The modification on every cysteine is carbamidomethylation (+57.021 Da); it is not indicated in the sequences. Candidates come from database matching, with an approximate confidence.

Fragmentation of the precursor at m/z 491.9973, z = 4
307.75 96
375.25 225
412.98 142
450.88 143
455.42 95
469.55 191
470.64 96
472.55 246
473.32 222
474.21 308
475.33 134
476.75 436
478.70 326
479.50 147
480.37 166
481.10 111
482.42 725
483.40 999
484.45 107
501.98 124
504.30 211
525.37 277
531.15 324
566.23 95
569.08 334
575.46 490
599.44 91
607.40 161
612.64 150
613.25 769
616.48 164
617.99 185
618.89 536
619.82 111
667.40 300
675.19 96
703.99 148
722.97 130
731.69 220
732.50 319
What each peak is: b9^2 (482.42) | y10^2 (618.89) | y9^2 (575.46) | y13^2 (732.50) | y3 (375.25) | b13^2 (731.69) | y4 (504.30) | b6 or b11^2 (616.48) | y12^2 (703.99) | y8^2 (501.98)
Best hit: KLFIGGLSFETTEESLR with a calcium ion in place of two protons (+37.947 Da) (unlocalised) (confidence 0.90)
Neutral mass: 1963.960 Da

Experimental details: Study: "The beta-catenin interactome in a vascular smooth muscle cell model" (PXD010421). The sample originates from Rattus norvegicus. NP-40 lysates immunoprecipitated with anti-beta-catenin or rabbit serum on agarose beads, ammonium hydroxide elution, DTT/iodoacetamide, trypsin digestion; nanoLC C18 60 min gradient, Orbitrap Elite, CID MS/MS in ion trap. Recorded for this sample: strain: A10 (ATCC CRL-1476); material: aortic vascular smooth muscle cells; medium: high glucose DMEM with 10% fetal bovine serum; treatment: rabbit serum control pull-down; extract: immunoprecipitate eluate. Proteolysis: trypsin. Instrument = LTQ Orbitrap Elite; fragmentation = CID. The fragment scans are low resolution (about ±0.5 m/z).